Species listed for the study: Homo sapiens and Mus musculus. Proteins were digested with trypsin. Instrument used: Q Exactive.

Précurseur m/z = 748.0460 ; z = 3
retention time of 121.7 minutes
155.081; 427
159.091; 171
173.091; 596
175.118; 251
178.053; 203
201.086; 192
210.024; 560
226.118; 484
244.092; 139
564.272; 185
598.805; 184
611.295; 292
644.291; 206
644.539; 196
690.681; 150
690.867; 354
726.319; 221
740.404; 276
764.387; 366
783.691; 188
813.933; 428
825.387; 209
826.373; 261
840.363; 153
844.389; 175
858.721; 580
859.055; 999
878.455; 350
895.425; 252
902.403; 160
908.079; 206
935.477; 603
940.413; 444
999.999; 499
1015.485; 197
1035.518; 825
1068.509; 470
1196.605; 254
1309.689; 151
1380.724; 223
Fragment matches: 175.118 -> y1 | 611.295 -> y5 | 726.319 -> y6 | 825.387 -> y7 | 940.413 -> y8 | 1068.509 -> y9 | 1196.605 -> y10 | 598.805 -> y10++ | 1309.689 -> y11 | 1380.724 -> y12 | 690.867 -> y12++ | 740.404 -> y13++ | 813.933 -> y14++ | 878.455 -> y15++ | 935.477 -> y16++ | 999.999 -> y17++ | 1035.518 -> y18++ | 690.681 -> y18+++ | 173.091 -> b2 | 155.081 -> b2-H2O | 226.118 -> b3-H2O | 201.086 -> internal AE | 244.092 -> internal EN
Sequence: ATAENEFVALKKDVDCAYVR [99%]
PTMs: none
Calculated monoisotopic mass: 2241.1100 Da
Precursor mass error: +2.8 ppm
Share of listed intensity explained: 61%
Stretches of unproven order: A1-T2, C16-V19